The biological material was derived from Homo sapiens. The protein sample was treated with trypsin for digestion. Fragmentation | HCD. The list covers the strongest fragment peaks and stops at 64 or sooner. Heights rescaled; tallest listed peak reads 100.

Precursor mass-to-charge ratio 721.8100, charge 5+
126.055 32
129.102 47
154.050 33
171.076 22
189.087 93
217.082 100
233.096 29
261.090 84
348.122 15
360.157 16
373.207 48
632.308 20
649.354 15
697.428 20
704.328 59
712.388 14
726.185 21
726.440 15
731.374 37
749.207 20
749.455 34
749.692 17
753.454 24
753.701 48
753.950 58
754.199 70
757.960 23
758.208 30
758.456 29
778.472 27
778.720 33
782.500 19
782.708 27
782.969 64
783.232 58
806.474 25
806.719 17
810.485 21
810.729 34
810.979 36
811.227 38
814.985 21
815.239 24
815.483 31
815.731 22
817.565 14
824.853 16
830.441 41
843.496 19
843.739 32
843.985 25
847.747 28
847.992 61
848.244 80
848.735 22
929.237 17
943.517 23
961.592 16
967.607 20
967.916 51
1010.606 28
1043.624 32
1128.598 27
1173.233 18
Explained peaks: 129.102 [y1-18] | 189.087 [a2] | 217.082 [b2] | 348.122 [b3] | 817.565 [y7] | 824.853 [y22(3+)] | 929.237 [y25(3+)]
Suggested sequence: SEMEVQDAELKALLQSSASRKTQKKKKKKASK picked at isotope +1 [tentative, 60%]; alternatively other [tentative, 40%]
Measured neutral mass: 3604.014 Da (M+1 peak)